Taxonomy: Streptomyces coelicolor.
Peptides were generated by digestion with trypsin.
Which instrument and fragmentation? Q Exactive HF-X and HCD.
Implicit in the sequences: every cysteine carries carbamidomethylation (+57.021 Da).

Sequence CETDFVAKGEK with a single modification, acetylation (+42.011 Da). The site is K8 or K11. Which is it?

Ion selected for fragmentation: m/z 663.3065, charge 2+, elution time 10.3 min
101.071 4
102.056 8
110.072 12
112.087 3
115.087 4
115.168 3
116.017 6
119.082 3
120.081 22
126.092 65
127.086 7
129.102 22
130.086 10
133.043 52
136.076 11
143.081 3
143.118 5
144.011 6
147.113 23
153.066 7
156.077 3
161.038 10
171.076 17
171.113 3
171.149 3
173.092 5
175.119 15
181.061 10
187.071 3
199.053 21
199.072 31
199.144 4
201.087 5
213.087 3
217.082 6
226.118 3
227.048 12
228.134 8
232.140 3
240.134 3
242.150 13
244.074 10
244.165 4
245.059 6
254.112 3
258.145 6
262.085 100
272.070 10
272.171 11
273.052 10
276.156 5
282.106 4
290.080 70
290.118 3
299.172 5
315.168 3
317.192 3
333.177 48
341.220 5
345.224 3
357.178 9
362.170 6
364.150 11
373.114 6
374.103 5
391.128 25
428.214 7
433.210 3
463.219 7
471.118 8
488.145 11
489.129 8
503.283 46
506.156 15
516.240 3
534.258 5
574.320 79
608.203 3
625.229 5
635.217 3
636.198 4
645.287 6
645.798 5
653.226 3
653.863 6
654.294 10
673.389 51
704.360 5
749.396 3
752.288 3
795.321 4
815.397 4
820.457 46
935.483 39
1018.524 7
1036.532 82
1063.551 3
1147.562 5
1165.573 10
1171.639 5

The observation of y1 at 147.113, y2 at 276.156 and y3 at 333.177 is consistent with K8 and inconsistent with K11. The site is K8, that is, CETDFVAK(+42.01)GEK.

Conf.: secure, 99%
Interpreted peaks:
mz,ion
102.056,Imm-E
120.081,Imm-F
126.092,Imm-K(ac)-NH3
129.102,y1-H2O
130.086,y1-NH3
133.043,a1
143.118,Imm-K(ac)
147.113,y1
171.113,int VA
187.071,int GE
199.072,int TD-H2O
217.082,int TD
228.134,int K(+42.01)G
242.150,int AK(+42.01)
258.145,y2-H2O
262.085,a2
272.070,b2-H2O
276.156,y2
290.080,b2
299.172,int AK(+42.01)G
315.168,y3-H2O
333.177,y3
341.220,int VAK(+42.01)
357.178,int K(+42.01)GE
362.170,int DFV
364.150,int TDF
373.114,b3-H2O
391.128,b3
428.214,int AK(+42.01)GE
433.210,int DFVA
463.219,int TDFV
488.145,b4-H2O
503.283,y4
506.156,b4
574.320,y5
625.229,a5
635.217,b5-H2O
653.226,b5
654.294,prec-H2O++
673.389,y6
752.288,b6
820.457,y7
935.483,y8
1018.524,y9-H2O
1036.532,y9
1147.562,y10-H2O
1165.573,y10